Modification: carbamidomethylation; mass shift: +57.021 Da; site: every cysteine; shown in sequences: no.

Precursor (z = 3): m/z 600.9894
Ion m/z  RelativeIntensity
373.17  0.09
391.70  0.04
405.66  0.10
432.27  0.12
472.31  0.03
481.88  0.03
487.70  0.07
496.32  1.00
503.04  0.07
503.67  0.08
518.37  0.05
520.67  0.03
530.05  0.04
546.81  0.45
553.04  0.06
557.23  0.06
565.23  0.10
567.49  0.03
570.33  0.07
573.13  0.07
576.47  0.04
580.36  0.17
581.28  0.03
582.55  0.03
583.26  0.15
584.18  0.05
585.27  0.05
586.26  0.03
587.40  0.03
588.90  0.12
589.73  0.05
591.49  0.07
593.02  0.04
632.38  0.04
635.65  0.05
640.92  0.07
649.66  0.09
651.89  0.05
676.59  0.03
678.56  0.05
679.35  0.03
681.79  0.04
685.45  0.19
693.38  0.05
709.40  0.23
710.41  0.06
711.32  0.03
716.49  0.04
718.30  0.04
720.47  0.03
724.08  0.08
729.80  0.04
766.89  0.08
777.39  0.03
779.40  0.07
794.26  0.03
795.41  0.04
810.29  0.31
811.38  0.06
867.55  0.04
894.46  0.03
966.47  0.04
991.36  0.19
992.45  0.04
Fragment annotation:
496.32,y9²⁺
546.81,y10²⁺
810.29,b7
709.40,b6
685.45,b12²⁺
991.36,y9
432.27,y4
405.66,b7²⁺
649.66,b11²⁺
766.89,y14-H2O²⁺
779.40,y7
710.41,b6 isotope
811.38,b7 isotope
632.38,y6
992.45,y9 isotope
894.46,y8
ID: LHFVLVTPDFEAPTSK (confidence 90%)
Modified residues: none; Calculated mass: 1799.9458 Da; Share of listed intensity explained: 54%; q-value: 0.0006; Measured neutral mass: 1799.946 Da

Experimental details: The sample derives from Oryza sativa. The sample: material: undifferentiated cultured cells; extract: tryptic digest. The enzyme used for digestion was trypsin. Mass spectrometer: LTQ Orbitrap. Fragments were measured at unit resolution, so match them within 0.5 m/z.